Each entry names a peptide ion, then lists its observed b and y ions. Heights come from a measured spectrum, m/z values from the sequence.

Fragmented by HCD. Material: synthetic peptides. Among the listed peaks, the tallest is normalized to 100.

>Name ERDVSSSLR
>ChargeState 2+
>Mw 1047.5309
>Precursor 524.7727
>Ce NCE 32
Product m/z	rel. int.	Annotation
175.119	55	y1
286.151	10	b2
401.178	15	b3
460.251	100	y8 2+
462.267	10	y4
549.299	40	y5
648.367	30	y6
761.342	30	b7
763.394	45	y7
874.427	20	b8

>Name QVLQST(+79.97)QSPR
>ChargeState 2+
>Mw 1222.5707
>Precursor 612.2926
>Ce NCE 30
Product m/z	rel. int.	Annotation
175.119	9	y1
228.134	78	b2
272.172	63	y2
341.218	39	b3
359.204	47	y3
442.187	84	y7 2+
469.277	6	b4
487.262	40	y4
498.729	22	y8 2+
668.276	16	y5
755.308	63	y6
883.367	14	y7
996.451	100	y8
1095.519	9	y9

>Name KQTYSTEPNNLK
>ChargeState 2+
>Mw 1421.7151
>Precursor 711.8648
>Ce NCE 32
Product m/z	rel. int.	Annotation
147.113	15	y1
257.161	19	b2
260.197	11	y2
358.208	10	b3
374.240	10	y3
488.283	4	y4
521.272	8	b4
582.270	6	b10 2+
585.336	100	y5
608.304	3	b5
638.812	12	b11 2+
709.352	4	b6
714.378	11	y6
815.426	18	y7
838.394	26	b7
902.458	36	y8
1049.490	10	b9
1065.521	26	y9
1163.533	10	b10
1166.569	58	y10
1276.617	6	b11
1294.627	14	y11

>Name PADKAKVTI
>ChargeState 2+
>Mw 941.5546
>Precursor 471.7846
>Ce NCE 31
Product m/z	rel. int.	Annotation
132.102	24	y1
169.097	46	b2
233.150	100	y2
284.124	35	b3
306.179	7	b6 2+
330.226	4	y6 2+
355.713	32	b7 2+
387.740	9	y7 2+
406.237	70	b8 2+
412.219	24	b4
423.258	19	y8 2+
460.313	19	y4
483.256	23	b5
531.350	23	y5
611.351	24	b6
659.445	20	y6
710.420	46	b7
774.472	43	y7
811.467	8	b8
845.509	50	y8

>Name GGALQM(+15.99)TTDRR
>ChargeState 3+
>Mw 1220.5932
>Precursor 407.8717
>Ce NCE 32
Product m/z	rel. int.	Annotation
115.050	28	b2
166.114	28	y2 2+
175.119	36	y1
186.087	34	b3
274.151	9	y4 2+
324.675	7	y5 2+
331.220	66	y2
398.193	40	y6 2+
462.222	100	y7 2+
518.764	79	y8 2+
547.295	3	y4
554.282	25	y9 2+
648.342	6	y5

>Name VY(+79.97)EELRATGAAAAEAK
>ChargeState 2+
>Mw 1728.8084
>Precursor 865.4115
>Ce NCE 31
Product m/z	rel. int.	Annotation
147.113	44	y1
218.150	100	y2
343.105	9	b2
347.193	28	y3
418.230	28	y4
489.267	14	y5
560.304	10	y6
585.763	56	b10 2+
621.282	82	b11 2+
629.841	10	y13 2+
656.800	74	b12 2+
688.362	10	y8
692.319	27	b13 2+
789.410	9	y9
870.376	24	b6
1016.548	8	y11
1042.460	8	b8
1129.632	8	y12
1170.519	35	b10
1241.556	36	b11
1312.593	52	b12
1383.630	43	b13
1512.673	74	b14

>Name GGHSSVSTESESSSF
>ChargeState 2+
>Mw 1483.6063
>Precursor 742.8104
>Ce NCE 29
Product m/z	rel. int.	Annotation
166.086	56	y1
253.118	100	y2
465.202	25	b10 2+
525.242	36	b6
529.723	41	b11 2+
573.239	30	b12 2+
612.274	36	b7
842.364	61	b9
929.396	39	b10
1058.438	73	b11
1059.448	24	y10
1145.471	28	b12
1146.480	27	y11
1232.503	21	b13

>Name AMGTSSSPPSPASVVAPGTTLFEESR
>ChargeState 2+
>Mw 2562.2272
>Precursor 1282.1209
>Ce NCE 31
Product m/z	rel. int.	Annotation
175.119	2	y1
262.151	4	y2
361.154	1	b4
391.194	4	y3
520.236	3	y4
622.250	2	b7
667.305	4	y5
780.389	2	y6
830.931	1	y16 2+
881.436	3	y7
903.388	4	b10
922.973	2	y18 2+
971.499	100	y19 2+
982.484	1	y8
1015.015	1	y20 2+
1039.505	3	y9
1071.478	1	b12
1136.558	47	y10
1207.595	23	y11
1306.664	14	y12
1356.646	1	b15
1405.732	5	y13
1427.683	1	b16
1492.764	6	y14
1660.854	16	y16
1747.886	2	y17
1844.939	5	y18
1941.992	8	y19